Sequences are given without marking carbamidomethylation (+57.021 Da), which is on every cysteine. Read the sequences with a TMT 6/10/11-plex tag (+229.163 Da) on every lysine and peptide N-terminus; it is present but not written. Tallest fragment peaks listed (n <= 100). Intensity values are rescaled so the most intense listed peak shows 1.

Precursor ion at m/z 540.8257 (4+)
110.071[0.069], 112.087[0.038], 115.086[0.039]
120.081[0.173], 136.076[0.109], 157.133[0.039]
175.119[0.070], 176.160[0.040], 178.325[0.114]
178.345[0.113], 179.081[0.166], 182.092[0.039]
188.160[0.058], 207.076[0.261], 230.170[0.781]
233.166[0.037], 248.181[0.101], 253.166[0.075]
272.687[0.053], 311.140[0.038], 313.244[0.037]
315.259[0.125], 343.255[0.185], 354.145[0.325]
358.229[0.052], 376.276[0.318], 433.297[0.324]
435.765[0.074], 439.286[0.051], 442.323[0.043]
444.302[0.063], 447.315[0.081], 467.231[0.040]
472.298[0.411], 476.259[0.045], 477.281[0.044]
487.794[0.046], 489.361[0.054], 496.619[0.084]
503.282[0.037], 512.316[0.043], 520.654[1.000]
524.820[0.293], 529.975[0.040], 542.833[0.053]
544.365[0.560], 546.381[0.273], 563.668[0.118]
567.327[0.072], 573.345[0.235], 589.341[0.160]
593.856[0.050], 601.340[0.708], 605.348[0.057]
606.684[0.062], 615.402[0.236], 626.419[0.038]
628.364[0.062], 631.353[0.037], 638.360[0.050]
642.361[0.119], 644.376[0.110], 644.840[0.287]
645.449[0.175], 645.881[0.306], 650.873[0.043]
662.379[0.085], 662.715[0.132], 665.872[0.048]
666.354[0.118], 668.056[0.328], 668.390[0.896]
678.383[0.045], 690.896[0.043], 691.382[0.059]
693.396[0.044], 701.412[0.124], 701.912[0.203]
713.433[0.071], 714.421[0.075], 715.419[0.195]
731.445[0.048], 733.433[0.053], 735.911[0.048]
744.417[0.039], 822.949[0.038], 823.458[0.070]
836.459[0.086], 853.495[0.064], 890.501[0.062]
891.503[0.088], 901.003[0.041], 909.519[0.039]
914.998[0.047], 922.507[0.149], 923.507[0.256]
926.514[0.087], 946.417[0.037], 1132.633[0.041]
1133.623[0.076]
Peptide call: not identified
Measured neutral mass: 2159.274 Da

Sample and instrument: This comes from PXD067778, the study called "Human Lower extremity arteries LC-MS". Taxonomy: Homo sapiens. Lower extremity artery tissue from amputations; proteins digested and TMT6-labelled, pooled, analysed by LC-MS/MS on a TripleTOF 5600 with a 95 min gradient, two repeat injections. Conditions of this sample: material: lower extremity artery. The protease here was trypsin. Spectra were acquired by HCD fragmentation; the instrument was TripleTOF 5600.